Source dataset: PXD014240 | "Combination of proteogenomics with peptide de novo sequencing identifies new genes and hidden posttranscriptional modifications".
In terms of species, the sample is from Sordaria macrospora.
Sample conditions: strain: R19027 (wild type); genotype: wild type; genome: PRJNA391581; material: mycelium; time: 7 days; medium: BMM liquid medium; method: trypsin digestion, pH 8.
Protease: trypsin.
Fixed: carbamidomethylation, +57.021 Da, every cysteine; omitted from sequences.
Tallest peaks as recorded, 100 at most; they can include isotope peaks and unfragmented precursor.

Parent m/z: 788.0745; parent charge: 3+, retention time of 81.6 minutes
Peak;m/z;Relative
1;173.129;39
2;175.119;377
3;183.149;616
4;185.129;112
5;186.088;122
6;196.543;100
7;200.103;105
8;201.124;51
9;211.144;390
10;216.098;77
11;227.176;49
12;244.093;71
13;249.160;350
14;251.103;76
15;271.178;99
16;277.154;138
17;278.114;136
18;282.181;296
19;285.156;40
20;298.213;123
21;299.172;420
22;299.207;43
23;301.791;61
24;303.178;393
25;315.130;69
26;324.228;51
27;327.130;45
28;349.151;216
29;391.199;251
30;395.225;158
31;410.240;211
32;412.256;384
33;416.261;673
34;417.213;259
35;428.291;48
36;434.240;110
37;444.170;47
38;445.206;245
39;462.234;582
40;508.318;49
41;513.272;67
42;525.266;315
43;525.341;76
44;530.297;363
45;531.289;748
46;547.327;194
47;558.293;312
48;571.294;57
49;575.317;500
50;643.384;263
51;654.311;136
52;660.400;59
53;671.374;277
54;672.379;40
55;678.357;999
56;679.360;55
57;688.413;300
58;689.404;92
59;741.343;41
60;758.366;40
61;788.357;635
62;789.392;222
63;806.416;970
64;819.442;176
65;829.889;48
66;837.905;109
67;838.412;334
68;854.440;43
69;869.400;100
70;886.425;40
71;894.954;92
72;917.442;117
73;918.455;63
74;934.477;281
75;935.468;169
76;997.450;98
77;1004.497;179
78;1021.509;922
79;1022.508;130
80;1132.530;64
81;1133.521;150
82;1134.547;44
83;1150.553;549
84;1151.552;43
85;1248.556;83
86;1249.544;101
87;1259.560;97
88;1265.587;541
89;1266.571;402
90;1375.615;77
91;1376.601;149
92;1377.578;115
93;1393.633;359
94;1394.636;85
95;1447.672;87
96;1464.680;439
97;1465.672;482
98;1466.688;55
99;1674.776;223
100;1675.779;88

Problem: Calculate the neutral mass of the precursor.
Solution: Neutral mass: 2361.202 Da; formula: (m/z − 1.00728) × 3.

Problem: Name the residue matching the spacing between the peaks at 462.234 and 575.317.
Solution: The two peaks differ by 113.083; this matches leucine or isoleucine (L/I), residue mass 113.084.

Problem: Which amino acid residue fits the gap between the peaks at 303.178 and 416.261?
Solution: The residue mass of leucine or isoleucine (L/I) is 113.084, which matches the gap of 113.083.

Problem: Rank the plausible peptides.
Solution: LYNALLPIAQDESQQFDIQR - 99%

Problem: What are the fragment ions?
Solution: 678.36 y5; 806.42 y6; 1021.51 y8; 531.29 y4; 416.26 y3; 183.15 int LP-CO; 462.23 b4; 1150.55 y9; 1265.59 y10; 575.32 b5; 1465.67 y12 13C; 1464.68 y12; 299.17 int NAL; 303.18 y2; 211.14 int LP; 412.26 int NALL; 175.12 y1; 1393.63 y11; 249.16 a2; 525.27 int PIAQD; 558.29 b5-NH3; 688.41 b6; 282.18 int PIA; 934.48 y7; 671.37 b6-NH3; 391.20 b3; 445.21 b4-NH3; 349.15 int YNA; 410.24 int PIAQ; 547.33 a5; 1133.52 y9-NH3; 1376.60 y11-NH3; 277.15 b2; 654.31 int PIAQDE; 278.11 int YN; 1022.51 y8 13C; 298.21 int ALL; 186.09 int NA; 917.44 y7-NH3; 185.13 int AL; 434.24 a4; 837.91 y14++; 200.10 int AQ; 1394.64 y11 13C; 1248.56 y10-NH3; 216.10 int SQ; 1375.62 y11-H2O; 244.09 int QD; 315.13 int AQD; 513.27 y4-H2O; 1132.53 y9-H2O; 1466.69 y12 13C2; 679.36 y5 13C; 324.23 int LLP; 227.18 int LL; 444.17 int AQDE; 1151.55 y9 13C; 672.38 b6-NH3 13C

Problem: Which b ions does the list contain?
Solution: b2, b3, b4, b5 and b6.